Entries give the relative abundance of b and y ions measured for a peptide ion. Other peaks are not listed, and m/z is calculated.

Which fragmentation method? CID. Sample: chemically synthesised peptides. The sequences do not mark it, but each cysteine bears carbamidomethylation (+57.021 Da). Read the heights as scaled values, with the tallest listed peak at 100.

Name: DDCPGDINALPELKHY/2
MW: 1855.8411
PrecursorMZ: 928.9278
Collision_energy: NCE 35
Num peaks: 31
319.14 9 y2
391.09 6 b3
447.24 5 y3
542.79 2 y9++
545.17 1 b5
560.32 7 y4
599.33 3 y10++
656.85 2 y11++
660.19 7 b6
685.36 5 y12++
689.36 4 y5
733.89 49 y13++
769.86 2 b14++
773.28 11 b7
786.41 100 y6
813.90 77 y14++
838.39 40 b15++
871.41 33 y15++
887.32 5 b8
899.50 19 y7
958.36 11 b9
970.54 10 y8
1071.44 29 b10
1084.58 20 y9
1197.66 26 y10
1297.54 2 b12
1312.69 3 y11
1369.71 3 y12
1410.62 2 b13
1466.76 11 y13
1538.72 1 b14

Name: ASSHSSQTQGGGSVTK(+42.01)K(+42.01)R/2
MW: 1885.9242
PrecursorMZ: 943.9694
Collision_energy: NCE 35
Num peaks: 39
345.22 10 y2
383.17 10 b4
470.20 27 b5
487.27 3 y9++
515.33 21 y3
557.23 11 b6
601.83 2 y11++
616.38 68 y4
665.86 4 y12++
685.29 25 b7
686.81 6 b15++
709.37 1 y13++
715.45 15 y5
752.89 2 y14++
771.86 4 b16++
786.34 9 b8
802.48 29 y6
821.42 44 y15++
856.91 3 b17++
859.50 22 y7
864.93 22 y16++
908.45 26 y17++
914.40 56 b9
916.52 44 y8
971.42 14 b10
973.54 100 y9
1028.44 9 b11
1085.46 14 b12
1101.60 61 y10
1172.49 8 b13
1202.65 75 y11
1271.56 19 b14
1330.71 20 y12
1372.61 11 b15
1417.74 46 y13
1504.77 54 y14
1542.71 10 b16
1641.83 1 y15
1712.82 16 b17

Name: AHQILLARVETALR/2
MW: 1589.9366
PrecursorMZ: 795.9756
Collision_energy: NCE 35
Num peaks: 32
288.20 6 y2
337.16 42 b3
359.24 3 y3
450.25 24 b4
452.28 5 b8++
460.29 77 y4
501.81 6 b9++
563.33 27 b5
566.34 1 b10++
571.36 14 y10++
589.33 10 y5
616.86 19 b11++
627.90 6 y11++
652.38 29 b12++
676.41 22 b6
688.40 27 y6
691.93 27 y12++
708.92 31 b13++
747.45 30 b7
760.46 29 y13++
844.50 5 y7
903.55 12 b8
915.54 6 y8
1002.62 11 b9
1028.62 10 y9
1131.66 100 b10
1141.71 9 y10
1232.71 9 b11
1254.79 1 y11
1303.75 20 b12
1382.85 2 y12
1416.83 54 b13

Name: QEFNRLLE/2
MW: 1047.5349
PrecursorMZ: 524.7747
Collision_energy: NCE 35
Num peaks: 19
148.06 3 y1
258.11 50 b2
261.14 46 y2
265.67 1 y4++
322.69 3 y5++
338.16 4 b5++
374.23 12 y3
394.71 20 b6++
396.22 21 y6++
405.18 5 b3
451.25 100 b7++
460.75 5 y7++
530.33 12 y4
644.37 12 y5
675.32 5 b5
788.40 24 b6
791.44 55 y6
901.49 28 b7
920.48 1 y7

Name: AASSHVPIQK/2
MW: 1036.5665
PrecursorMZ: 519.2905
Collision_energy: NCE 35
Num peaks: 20
230.11 2 b3
275.17 5 y2
317.15 2 b4
361.22 16 y6++
382.21 1 b8++
388.26 4 y3
404.74 100 y7++
446.24 5 b9++
448.25 47 y8++
454.20 17 b5
483.77 14 y9++
485.31 90 y4
553.27 68 b6
584.38 28 y5
650.33 3 b7
721.44 15 y6
763.41 12 b8
808.47 13 y7
891.47 21 b9
895.50 7 y8

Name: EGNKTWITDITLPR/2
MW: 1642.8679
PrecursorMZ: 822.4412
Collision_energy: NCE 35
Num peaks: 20
272.17 26 y2
385.26 11 y3
429.21 11 b4
486.30 26 y4
530.26 16 b5
599.39 100 y5
672.39 21 y11++
714.41 26 y6
716.34 16 b6
729.41 11 y12++
757.92 42 y13++
815.46 79 y7
928.55 68 y8
930.47 16 b8
1045.49 32 b9
1114.63 100 y9
1158.58 11 b10
1215.67 89 y10
1259.63 5 b11
1372.71 21 b12